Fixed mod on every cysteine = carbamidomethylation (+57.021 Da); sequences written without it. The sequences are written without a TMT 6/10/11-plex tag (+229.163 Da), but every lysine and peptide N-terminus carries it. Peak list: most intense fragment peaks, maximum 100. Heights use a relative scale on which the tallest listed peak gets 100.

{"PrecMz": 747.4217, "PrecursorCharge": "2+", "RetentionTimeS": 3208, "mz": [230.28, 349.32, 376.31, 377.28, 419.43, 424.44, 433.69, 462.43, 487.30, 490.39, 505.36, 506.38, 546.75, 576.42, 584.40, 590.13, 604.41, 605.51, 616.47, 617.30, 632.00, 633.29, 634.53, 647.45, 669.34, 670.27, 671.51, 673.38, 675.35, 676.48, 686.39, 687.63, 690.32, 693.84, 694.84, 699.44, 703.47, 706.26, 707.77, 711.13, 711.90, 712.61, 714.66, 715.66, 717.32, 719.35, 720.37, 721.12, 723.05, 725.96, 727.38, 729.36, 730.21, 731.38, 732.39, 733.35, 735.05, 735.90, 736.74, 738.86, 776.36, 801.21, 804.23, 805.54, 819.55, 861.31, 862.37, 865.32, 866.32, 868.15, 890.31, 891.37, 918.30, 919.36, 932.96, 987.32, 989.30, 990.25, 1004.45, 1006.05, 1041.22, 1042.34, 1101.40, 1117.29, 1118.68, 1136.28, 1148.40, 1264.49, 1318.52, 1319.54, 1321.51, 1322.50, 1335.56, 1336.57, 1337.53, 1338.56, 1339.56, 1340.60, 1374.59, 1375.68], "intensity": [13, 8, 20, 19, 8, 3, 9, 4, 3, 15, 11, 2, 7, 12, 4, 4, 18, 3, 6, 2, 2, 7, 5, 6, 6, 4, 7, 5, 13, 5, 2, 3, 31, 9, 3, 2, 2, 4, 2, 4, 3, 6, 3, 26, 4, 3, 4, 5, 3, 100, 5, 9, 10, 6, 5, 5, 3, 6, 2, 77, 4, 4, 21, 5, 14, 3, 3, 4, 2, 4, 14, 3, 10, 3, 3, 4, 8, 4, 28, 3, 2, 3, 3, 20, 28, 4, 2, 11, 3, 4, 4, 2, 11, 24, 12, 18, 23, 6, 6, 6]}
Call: FLNAENAQ[+0.9840]K
Reliability: 99%
Modified residues: deamidation on Q8
Elemental formula: C61[13C]8H110N14[15N]2O20
Theoretical neutral mass: 1492.8291 Da
Mass error: -0.2 ppm
Share of listed intensity explained: 36%
Bond coverage: 7 of 8
From protein: Ran-specific GTPase-activating protein (RANBP1, P43487)
Protein positions: 142-150
Precursor neutral mass: 1492.829 Da
What each peak is:
m/z 349.32: a1
m/z 376.31: y1
m/z 462.43: a2
m/z 487.30: y2-H2O
m/z 490.39: b2
m/z 505.36: y2
m/z 506.38: y2 13C
m/z 576.42: y3 or a3
m/z 604.41: b3
m/z 605.51: b3 13C
m/z 673.38: y4-NH3
m/z 675.35: b4
m/z 676.48: b4 13C
m/z 690.32: y4
m/z 738.86: p-H2O^2
m/z 819.55: y5
m/z 890.31: y6
m/z 891.37: y6 13C
m/z 918.30: b6
m/z 919.36: b6 13C
m/z 1004.45: y7
m/z 1118.68: b8

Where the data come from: In terms of species, the sample is from Homo sapiens. The sample was digested using trypsin. Tandem mass spectra were obtained on Orbitrap Fusion by means of CID fragmentation. The fragment scans are low resolution (about ±0.5 m/z).